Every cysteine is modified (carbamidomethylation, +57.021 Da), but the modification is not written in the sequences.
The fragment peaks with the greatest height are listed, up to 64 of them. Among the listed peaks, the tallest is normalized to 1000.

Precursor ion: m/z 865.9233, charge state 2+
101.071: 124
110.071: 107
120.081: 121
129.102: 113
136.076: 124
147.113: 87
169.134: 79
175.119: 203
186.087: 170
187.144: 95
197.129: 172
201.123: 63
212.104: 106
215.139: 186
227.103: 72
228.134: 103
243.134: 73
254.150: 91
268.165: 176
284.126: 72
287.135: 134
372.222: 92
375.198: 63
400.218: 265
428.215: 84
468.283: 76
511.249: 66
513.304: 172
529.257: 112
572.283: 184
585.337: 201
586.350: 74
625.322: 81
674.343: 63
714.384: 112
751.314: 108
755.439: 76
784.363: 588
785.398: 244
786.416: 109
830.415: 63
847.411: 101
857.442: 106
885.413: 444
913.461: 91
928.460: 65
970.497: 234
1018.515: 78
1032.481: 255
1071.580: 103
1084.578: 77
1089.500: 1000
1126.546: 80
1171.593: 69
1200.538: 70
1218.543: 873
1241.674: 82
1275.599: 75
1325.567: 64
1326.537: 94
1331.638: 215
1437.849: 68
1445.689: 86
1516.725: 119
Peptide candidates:
1. ITANLEGFTPDFSYR - 85%
Mods: none; Chemical formula: C79H115N19O25; Theoretical neutral mass: 1729.8312 Da; Error: +0.5 ppm; Intensity explained: 62%; Cleavages seen: 9 of 14; Observed mass: 1729.832 Da; Order taken from the database: I1-T2, A3-N4, P10-D11, F12-Y14
Fragment matches:
immonium F 120.081
immonium Y 136.076
y1 175.119
internal-AN 186.087
a2 187.144
b2-H2O 197.129
b2 215.139
internal-NL 228.134
internal-LE 243.134
b3-H2O 268.165
internal-TAN 287.135
a4 372.222
b4 400.218
internal-ANLE 428.215
b5 513.304
y4 572.283
b6-NH3 625.322
y6 784.363
y7 885.413
y8 1032.481
y9 1089.500
y10-H2O 1200.538
y10 1218.543
y11 1331.638
y13 1516.725

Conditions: Digestion enzyme: trypsin. Run on Orbitrap Exploris 480, fragmented with HCD.